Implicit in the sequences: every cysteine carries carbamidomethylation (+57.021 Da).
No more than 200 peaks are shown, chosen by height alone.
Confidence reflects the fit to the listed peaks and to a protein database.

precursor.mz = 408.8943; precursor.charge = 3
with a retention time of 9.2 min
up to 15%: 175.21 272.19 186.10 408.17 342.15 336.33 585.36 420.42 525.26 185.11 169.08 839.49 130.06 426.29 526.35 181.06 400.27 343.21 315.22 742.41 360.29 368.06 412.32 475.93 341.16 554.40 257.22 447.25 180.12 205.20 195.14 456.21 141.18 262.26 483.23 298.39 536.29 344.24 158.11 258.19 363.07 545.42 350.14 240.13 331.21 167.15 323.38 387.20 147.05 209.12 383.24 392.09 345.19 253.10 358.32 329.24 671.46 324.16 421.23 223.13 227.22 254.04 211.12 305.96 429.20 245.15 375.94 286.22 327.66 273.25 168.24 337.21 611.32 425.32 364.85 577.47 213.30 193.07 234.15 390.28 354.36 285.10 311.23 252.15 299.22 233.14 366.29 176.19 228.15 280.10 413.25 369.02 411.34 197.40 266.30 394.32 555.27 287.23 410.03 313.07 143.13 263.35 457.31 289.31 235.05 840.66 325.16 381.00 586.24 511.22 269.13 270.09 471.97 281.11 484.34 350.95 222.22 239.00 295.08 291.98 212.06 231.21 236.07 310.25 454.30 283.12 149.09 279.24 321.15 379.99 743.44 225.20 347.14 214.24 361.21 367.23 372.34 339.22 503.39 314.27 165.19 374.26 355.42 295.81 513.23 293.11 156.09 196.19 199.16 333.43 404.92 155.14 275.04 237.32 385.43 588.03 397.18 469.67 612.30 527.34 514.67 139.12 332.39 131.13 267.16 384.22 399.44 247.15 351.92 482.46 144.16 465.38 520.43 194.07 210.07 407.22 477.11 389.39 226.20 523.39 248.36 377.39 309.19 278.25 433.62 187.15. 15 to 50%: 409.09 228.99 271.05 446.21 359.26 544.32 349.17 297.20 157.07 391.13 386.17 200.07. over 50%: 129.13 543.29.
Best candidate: AGKEPAKPSPSR, probability 99%
Matched intensity: 36%; Bond coverage: 10 of 11; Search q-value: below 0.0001; Protein: RalA-binding protein 1 (RALBP1, Q15311); Protein positions: 637-648
Peak labels: 129.13 [b2], 157.07 [y1-H2O], 175.21 [y1], 257.22 [b3], 262.26 [y2], 336.33 [y6^2], 342.15 [y3-NH3 or b7^2], 359.26 [y3], 360.29 [y3 M+1], 386.17 [b4], 387.20 [b4 M+1], 446.21 [y4], 447.25 [y4 M+1], 483.23 [b5], 543.29 [y5], 544.32 [y5 M+1], 554.40 [b6], 555.27 [b6 M+1], 671.46 [y6], 742.41 [y7], 743.44 [y7 M+1], 839.49 [y8], 840.66 [y8 M+1]

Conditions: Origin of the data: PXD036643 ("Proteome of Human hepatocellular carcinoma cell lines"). The sample originates from Homo sapiens. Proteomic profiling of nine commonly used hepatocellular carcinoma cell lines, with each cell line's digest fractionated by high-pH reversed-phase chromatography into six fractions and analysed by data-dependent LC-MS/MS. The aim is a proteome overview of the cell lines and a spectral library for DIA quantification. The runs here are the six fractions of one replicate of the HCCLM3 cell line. Sample details: run type: fraction series; strain: HCCLM3; material: cultured cells; health: hepatocellular carcinoma; medium: DMEM with 10% fetal bovine serum; extract: whole-cell lysate tryptic peptides, high-pH reversed-phase fractionated; fraction: 2. The proteins were cleaved with trypsin. Recorded with HCD fragmentation (instrument: Q Exactive HF). Fragment masses are of low resolution, good to about 0.5 m/z.